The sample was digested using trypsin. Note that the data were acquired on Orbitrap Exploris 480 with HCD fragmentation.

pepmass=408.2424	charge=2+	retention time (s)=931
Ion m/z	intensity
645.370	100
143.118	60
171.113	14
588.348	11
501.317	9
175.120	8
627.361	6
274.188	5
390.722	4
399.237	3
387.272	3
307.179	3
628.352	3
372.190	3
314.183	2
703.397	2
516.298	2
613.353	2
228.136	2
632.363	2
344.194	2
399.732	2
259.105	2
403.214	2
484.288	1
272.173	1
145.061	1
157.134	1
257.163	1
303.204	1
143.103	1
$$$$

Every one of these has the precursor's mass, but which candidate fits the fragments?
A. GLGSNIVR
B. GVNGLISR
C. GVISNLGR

Choose A, GLGSNIVR.

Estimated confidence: near certain
Peaks accounted for: 175.120 y1; 274.188 y2; 387.272 y3; 501.317 y4; 588.348 y5; 645.370 y6; 171.113 b2; 228.136 b3; 257.163 y2-NH3; 484.288 y4-NH3; 627.361 y6-H2O; 314.183 y6-H2O 2+; 143.118 a2; 399.237 prec-H2O 2+; 399.732 prec-NH3 2+; 145.061 int(GS); 259.105 int(GSN); 372.190 int(LGSN)